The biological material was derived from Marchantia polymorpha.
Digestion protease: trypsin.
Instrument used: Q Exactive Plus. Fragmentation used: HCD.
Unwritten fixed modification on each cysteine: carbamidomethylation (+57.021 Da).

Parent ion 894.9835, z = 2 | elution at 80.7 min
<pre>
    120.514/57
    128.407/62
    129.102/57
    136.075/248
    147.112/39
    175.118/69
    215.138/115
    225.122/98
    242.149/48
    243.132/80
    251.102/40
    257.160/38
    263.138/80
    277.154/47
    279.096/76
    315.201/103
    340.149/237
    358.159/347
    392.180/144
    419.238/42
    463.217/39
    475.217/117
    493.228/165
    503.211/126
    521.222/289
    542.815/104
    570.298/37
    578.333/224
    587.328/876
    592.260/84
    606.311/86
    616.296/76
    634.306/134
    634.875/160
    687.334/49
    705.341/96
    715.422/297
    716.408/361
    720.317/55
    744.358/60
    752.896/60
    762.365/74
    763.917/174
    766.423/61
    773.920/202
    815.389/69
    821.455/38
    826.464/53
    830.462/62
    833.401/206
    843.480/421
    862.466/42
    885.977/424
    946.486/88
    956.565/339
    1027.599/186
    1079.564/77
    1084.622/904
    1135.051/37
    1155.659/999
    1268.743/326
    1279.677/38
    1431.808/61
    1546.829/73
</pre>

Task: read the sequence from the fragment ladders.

A precursor at m/z 894.9835 with charge 2+ means a neutral mass of 1787.952 Da.

y ions, from the C-terminus, starting at water plus a proton (19.018):
y2 263.138: +244.120 = a gap (could be F + P, or L/I + M, in either order)
y3 419.238: +156.100 = R
y5 587.328: +168.090 = a gap (could be A + P, in either order)
y6 715.422: +128.094 = K
y7 843.480: +128.058 = Q
y8 956.565: +113.085 = L/I
y9 1027.599: +71.034 = A
y10 1084.622: +57.023 = G
y11 1155.659: +71.037 = A
y12 1268.743: +113.084 = L/I
y13 1431.808: +163.065 = Y
y14 1546.829: +115.021 = D
Beyond the last y ion, up to the whole peptide (MH+): 242.13 = a gap (could be E + L/I, or K + N, in either order)

b ions read from the N-terminal end; the starting point is a proton (1.007):
b2 243.132: +242.125 = a gap (could be E + L/I, or K + N, in either order)
b3 358.159: +115.027 = D
b4 521.222: +163.063 = Y
b5 634.306: +113.084 = L/I
b6 705.341: +71.035 = A
b7 762.365: +57.024 = G
b8 833.401: +71.036 = A
b9 946.486: +113.085 = L/I

Result: [gap 242.125]DYLAGALQK[gap 168.090]R[gap 244.120], incomplete where a mass is shown. L is written for L/I.

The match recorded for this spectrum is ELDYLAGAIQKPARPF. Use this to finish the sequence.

242.125 Da is EL, whose residues add up to 242.127.
168.090 Da is PA, whose residues add up to 168.090.
244.120 Da is PF, whose residues add up to 244.121.
The whole peptide comes to 1787.957 Da, against 1787.952 measured.

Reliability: confident, 99%
Fragment matches:
263.138  y2
419.238  y3
587.328  y5
715.422  y6
843.480  y7
956.565  y8
1027.599  y9
1084.622  y10
542.815  y10++
1155.659  y11
578.333  y11++
1268.743  y12
634.875  y12++
1431.808  y13
716.408  y13++
1546.829  y14
773.920  y14++
830.462  y15++
243.132  b2
358.159  b3
521.222  b4
634.306  b5
705.341  b6
762.365  b7
833.401  b8
946.486  b9
763.917  b14++
570.298  y5-NH3
821.455  y15-H2O++
225.122  b2-H2O
340.149  b3-H2O
503.211  b4-H2O
616.296  b5-H2O
687.334  b6-H2O
744.358  b7-H2O
815.389  b8-H2O
215.138  a2
493.228  a4
606.311  a5
885.977  parent-H2O++
242.149  internal IQ
251.102  internal DY-CO
257.160  internal QK
277.154  internal YL
279.096  internal DY
392.180  internal LDY
463.217  internal DYLA
136.075  Y immonium